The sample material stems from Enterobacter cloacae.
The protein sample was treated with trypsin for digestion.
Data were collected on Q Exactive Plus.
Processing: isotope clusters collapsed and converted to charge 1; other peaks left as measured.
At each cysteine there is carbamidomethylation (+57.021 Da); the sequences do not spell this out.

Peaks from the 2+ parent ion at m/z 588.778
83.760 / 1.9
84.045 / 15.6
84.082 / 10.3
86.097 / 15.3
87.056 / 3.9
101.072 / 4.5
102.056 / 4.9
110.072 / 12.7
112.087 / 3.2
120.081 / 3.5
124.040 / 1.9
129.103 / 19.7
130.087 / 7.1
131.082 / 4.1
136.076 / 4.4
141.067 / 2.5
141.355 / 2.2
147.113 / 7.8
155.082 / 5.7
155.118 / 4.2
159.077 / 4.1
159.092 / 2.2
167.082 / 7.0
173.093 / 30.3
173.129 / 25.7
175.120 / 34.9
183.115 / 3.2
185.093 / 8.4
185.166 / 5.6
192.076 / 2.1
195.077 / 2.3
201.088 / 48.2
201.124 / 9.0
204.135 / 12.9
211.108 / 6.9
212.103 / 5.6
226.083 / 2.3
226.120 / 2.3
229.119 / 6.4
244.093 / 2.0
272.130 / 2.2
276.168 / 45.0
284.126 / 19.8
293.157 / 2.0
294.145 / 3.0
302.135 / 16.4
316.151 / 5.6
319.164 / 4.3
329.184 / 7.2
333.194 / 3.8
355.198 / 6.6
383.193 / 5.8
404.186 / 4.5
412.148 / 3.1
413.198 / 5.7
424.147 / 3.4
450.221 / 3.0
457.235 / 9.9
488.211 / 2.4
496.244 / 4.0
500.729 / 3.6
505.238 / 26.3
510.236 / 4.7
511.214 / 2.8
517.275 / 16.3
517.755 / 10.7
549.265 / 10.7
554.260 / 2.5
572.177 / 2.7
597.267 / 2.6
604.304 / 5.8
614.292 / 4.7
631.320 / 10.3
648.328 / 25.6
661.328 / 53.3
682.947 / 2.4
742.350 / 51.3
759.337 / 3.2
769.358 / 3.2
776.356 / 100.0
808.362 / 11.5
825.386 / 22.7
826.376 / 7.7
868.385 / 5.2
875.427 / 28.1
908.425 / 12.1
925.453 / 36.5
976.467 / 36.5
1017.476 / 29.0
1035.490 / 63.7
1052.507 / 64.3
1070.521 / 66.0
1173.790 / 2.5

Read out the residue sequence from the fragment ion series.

With a charge of 2+, the precursor at m/z 588.778 amounts to 1175.541 Da as a neutral molecule.

The y series is read from the C-terminus and starts from water plus a proton (19.018):
y1 175.120: +156.102 = R
y2 276.168: +101.048 = T
y4 505.238: +229.070 = a gap that may be D + N (this step gives no order)
y5 604.304: +99.066 = V
y6 661.328: +57.024 = G
y7 776.356: +115.028 = D
y8 875.427: +99.071 = V
y9 976.467: +101.040 = T
Difference between MH+ and the last y ion: 200.08 = a gap that may be A + E (this step gives no order)

Reading the b ions from the N-terminus, with a proton (1.007) as the start:
b2 201.088: +200.081 = a gap that may be A + E (this step gives no order)
b3 302.135: +101.047 = T

These singly charged ions give only part of the sequence: [200.081]TVDGV[229.070]TR.

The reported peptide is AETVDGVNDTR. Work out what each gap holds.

AE weighs 200.080, for the gap of 200.081.
ND weighs 229.070, for the gap of 229.070.
Peptide mass: 1175.542 Da (calculated).

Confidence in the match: 0.99
Fragment annotation: 84.045 -> imm E-H2O, 87.056 -> imm N, 102.056 -> imm E, 112.087 -> imm R-NH3, 173.093 -> a2, 175.120 -> y1, 201.088 -> b2, 276.168 -> y2, 284.126 -> b3-H2O, 294.145 -> y5-NH3++, 302.135 -> b3, 316.151 -> internal TVD, 383.193 -> b4-H2O, 488.211 -> y4-NH3, 505.238 -> y4, 604.304 -> y5, 661.328 -> y6, 776.356 -> y7, 875.427 -> y8, 976.467 -> y9